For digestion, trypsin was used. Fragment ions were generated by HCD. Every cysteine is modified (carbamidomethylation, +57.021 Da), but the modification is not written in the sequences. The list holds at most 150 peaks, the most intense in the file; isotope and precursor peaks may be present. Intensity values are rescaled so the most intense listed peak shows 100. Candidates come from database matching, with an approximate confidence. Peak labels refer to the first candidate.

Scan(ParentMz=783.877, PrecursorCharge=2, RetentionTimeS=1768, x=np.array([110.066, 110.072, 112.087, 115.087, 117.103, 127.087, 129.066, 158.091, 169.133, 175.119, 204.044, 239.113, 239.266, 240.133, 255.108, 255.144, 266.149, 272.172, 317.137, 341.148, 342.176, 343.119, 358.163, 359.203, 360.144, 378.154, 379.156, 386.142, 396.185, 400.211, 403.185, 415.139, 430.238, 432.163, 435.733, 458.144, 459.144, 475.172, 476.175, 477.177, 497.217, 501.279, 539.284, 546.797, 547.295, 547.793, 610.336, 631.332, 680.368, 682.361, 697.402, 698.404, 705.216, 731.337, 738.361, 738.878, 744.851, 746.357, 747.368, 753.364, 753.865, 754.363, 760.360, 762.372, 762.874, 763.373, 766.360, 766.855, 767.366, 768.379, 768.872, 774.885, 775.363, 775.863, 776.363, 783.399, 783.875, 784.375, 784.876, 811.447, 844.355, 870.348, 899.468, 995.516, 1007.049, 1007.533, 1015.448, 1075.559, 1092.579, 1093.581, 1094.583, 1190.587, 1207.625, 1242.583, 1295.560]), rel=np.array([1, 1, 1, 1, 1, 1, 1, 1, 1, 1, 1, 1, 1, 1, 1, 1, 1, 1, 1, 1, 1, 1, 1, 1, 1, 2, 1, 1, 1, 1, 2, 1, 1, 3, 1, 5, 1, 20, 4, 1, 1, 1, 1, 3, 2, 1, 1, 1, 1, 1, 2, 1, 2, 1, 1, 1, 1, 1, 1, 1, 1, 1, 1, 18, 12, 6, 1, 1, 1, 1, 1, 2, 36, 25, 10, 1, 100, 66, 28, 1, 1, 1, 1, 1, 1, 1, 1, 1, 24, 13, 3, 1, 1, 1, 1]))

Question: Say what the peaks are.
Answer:
175.119,y(1)
272.172,y(2)
359.203,y(3)
430.238,y(4)
501.279,y(5)
697.402,y(7)
811.447,y(8)
995.516,y(10)
1092.579,y(11)
546.797,y(11) 2+
1207.625,y(12)
682.361,y(13) 2+
204.044,b(1)
360.144,b(2)
475.172,b(3)
870.348,b(7)
1295.560,b(12)
158.091,y(1)-NH3
255.144,y(2)-NH3
342.176,y(3)-NH3
680.368,y(7)-NH3
1075.559,y(11)-NH3
1190.587,y(12)-NH3
343.119,b(2)-NH3
458.144,b(3)-NH3
774.885,precursor-H2O 2+
775.363,precursor-NH3 2+
783.875,precursor 2+
396.185,int PPSN
112.087,R-NH3 immonium
459.144,b(3)-NH3 isotope
476.175,b(3) isotope
477.177,b(3) 2nd isotope
547.295,y(11) 2+ isotope
547.793,y(11) 2+ 2nd isotope
698.404,y(7) isotope
775.863,precursor-NH3 2+ isotope
776.363,precursor-NH3 2+ 2nd isotope
784.375,precursor 2+ isotope
784.876,precursor 2+ 2nd isotope
1093.581,y(11) isotope
1094.583,y(11) 2nd isotope

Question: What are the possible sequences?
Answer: [Carbamyl]-CRDPPSNPVAASPR (high)

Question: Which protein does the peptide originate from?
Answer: Zinc finger protein 280C (ZNF280C, Q8ND82), residues 94 to 107.

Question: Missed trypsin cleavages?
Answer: No cut occurred after R2, so the count is 1.